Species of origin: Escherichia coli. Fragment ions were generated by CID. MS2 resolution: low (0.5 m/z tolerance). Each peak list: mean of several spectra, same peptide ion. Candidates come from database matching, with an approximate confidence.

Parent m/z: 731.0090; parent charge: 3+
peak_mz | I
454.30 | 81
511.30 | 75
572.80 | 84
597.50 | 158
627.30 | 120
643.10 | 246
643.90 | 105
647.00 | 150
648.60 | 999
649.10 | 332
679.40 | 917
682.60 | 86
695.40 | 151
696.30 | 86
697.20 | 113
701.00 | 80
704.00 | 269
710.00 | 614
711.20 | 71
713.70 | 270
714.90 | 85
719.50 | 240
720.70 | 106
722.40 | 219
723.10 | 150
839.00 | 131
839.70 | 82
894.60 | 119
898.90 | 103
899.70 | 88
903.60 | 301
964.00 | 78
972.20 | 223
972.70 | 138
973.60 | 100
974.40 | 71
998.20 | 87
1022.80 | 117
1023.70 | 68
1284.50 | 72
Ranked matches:
1. TFHEAAHLNGDVDM(+15.99)YEVVK (0.99)
Mods: oxidation on M14; Protein match: Mannonate dehydratase (uxuA, P24215); Residues the ladder does not order: T1-F2, A5-L8, G10-D11, D13-V18
Ion assignments:
454.30  b8 2+
511.30  b9 2+
597.50  b11 2+
643.10  y11 2+
647.00  b12 2+
648.60  y17 3+
682.60  b18 3+
695.40  b13-H2O 2+
839.00  y15 2+
894.60  y16-H2O 2+
903.60  y16 2+
972.20  y17 2+
1022.80  b18 2+
1284.50  y11